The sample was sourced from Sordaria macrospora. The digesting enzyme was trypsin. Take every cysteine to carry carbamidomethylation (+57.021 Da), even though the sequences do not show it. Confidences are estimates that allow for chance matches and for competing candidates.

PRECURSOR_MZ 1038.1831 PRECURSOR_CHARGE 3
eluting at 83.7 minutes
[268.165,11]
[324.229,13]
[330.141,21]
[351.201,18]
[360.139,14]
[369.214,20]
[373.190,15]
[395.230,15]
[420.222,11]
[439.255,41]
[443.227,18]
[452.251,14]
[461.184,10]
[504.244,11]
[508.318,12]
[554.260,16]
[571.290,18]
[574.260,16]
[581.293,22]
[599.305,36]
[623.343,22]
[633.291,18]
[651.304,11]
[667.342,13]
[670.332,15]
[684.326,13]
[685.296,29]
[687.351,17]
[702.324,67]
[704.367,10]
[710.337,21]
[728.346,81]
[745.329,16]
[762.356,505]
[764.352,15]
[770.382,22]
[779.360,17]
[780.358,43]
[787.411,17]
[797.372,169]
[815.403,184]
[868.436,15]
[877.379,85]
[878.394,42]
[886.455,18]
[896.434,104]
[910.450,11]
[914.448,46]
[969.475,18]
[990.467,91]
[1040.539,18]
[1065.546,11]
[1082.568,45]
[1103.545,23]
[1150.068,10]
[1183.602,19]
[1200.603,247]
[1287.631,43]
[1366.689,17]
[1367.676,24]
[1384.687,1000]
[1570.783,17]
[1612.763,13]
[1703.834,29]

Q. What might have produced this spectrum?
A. LMQSNQIPGLTTEESVPSPLLDPNMSSAR
Certainty: 99%

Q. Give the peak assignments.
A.
  268.17 IPG internal
  324.23 PLL internal
  330.14 QSN internal
  360.14 TEE internal
  369.21 PGLT internal
  373.19 b3
  395.23 PSPL internal
  420.22 y4
  439.26 PLLD internal
  443.23 SNQI internal
  461.18 MQSN internal
  574.26 b5
  599.31 PGLTTE internal
  685.30 b6-NH3
  702.32 b6
  745.33 y7-NH3
  762.36 y7
  787.41 a7
  815.40 b7
  877.38 y8
  969.48 b9
  990.47 y9
  1065.55 b10-NH3
  1082.57 b10
  1103.55 y10
  1183.60 b11
  1200.60 y11
  1287.63 y12
  1366.69 y13-H2O
  1367.68 y13-NH3
  1384.69 y13
  1570.78 y15
  1612.76 b15-NH3